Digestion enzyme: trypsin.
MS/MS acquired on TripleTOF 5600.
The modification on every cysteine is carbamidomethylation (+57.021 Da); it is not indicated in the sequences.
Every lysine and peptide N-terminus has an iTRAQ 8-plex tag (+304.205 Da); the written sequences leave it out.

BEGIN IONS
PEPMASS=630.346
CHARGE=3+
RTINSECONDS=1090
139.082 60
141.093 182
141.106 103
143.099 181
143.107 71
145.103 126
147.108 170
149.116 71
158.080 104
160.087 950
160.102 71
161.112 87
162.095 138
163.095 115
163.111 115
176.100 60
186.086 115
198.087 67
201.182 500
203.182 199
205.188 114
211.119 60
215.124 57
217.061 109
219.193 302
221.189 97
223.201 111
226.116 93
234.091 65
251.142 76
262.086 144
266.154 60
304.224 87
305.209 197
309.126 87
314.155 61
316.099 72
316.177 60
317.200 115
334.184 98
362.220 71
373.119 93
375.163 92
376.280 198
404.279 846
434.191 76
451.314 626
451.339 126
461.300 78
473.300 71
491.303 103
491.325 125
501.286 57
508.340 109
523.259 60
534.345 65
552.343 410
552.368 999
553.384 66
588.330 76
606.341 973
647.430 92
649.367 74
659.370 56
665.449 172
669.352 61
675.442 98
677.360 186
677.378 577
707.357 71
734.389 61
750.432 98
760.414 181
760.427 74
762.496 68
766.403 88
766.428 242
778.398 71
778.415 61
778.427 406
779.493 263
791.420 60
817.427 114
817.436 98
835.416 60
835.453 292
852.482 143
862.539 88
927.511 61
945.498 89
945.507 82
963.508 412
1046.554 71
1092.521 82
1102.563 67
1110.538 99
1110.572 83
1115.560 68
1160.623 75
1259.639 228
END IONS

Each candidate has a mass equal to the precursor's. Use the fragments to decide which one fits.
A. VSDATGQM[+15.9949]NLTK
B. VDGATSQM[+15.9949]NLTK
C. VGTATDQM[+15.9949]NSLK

Option: A; peptide: VSDATGQM[+15.9949]NLTK.

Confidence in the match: 99%
Assigned peaks: 552.37 y2, 606.34 b3, 404.28 b1, 451.31 y1, 677.38 b4, 963.51 b7, 778.43 b5, 835.45 b6, 779.49 y4, 760.41 b5-H2O, 665.45 y3, 262.09 M[+15.9949]N internal, 186.09 GQ internal, 1110.54 b8, 817.44 b6-H2O, 750.43 a5, 945.50 b7-H2O, 1092.52 b8-H2O, 588.33 b3-H2O, 473.30 b2-H2O, 234.09 M[+15.9949]N-CO internal, 659.37 b4-H2O